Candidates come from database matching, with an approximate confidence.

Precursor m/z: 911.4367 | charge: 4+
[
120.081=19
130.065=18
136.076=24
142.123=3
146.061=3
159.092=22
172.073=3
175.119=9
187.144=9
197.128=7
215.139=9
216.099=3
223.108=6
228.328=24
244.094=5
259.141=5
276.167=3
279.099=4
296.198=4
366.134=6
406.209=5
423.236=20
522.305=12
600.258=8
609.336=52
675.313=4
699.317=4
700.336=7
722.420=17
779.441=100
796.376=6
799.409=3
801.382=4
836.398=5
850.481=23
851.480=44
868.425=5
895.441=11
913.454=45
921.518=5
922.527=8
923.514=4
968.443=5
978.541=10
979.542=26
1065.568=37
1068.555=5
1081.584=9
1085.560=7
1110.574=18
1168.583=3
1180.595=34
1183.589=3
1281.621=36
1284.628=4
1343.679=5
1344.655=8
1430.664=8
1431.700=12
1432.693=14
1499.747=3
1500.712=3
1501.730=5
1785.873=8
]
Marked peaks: 120.081 imm(F) | 136.076 imm(Y) | 159.092 imm(W) | 172.073 internal-GN | 175.119 y1 | 187.144 a2 | 197.128 b2-H2O | 215.139 b2 | 216.099 internal-SGA | 244.094 internal-DQ | 259.141 y2-NH3 | 276.167 y2 | 279.099 internal-YD | 296.198 b3-H2O | 406.209 y3-NH3 | 423.236 y3 | 522.305 y4 | 609.336 y5 | 722.420 y6 | 779.441 y7 | 799.409 b7 | 850.481 y8 | 895.441 b8-H2O | 913.454 b8 | 921.518 y9 | 978.541 y10 | 1065.568 y11 | 1180.595 y12 | 1281.621 b12
Rank 1: LTVGYQHNPVGDFAGNLDQWSYDSGAAGLSVFTR (prob. 99%)
Intensity explained: 64%; Bond coverage: 16 of 33; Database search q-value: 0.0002; Neutral mass: 3641.718 Da; Order not fixed by the main ion series: L1-T2, V3-H7, P9-D12, F13-Y22

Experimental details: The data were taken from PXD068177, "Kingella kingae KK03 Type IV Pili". Species of origin: Kingella kingae PYKK081. Proteins were subjected to digestion with trypsin. Acquired on Orbitrap Exploris 480.